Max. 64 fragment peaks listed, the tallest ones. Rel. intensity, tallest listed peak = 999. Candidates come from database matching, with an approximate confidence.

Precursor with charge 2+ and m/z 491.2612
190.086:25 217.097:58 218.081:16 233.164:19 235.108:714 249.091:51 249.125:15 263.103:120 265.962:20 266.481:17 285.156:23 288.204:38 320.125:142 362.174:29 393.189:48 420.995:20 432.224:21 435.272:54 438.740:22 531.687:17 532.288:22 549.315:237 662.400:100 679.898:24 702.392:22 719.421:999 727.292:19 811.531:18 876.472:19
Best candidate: DFGLNFLR (0.99)
Modifications: none; Molecular formula: C46H68N12O12; Monoisotopic mass: 980.5080 Da; Intensity explained: 85%; Backbone bonds with an ion: 5 of 7; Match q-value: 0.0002; Source protein: MAP kinase kinase kinase SSK2 (SSK2, P53599); Residues: 1089-1096; Protein's organism: Saccharomyces cerevisiae; Precursor neutral mass: 980.508 Da; Residues whose order the peaks leave open: D1-F2, L7-R8
Explained peaks: y2 at 288.204, y3 at 435.272, y4 at 549.315, y5 at 662.400, y6 at 719.421, b2 at 263.103, b3 at 320.125, y4-NH3 at 532.288, y6-NH3 at 702.392, a2 at 235.108, internal GLN at 285.156, internal FGLN at 432.224

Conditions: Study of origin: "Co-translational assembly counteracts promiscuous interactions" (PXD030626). Species sampled: Saccharomyces cerevisiae. Sample conditions: material: affinity pull-down eluate. The digest was prepared with trypsin. Data were collected on Orbitrap Fusion Lumos. Fragment m/z values are singly charged equivalents where a charge could be assigned, and as recorded otherwise.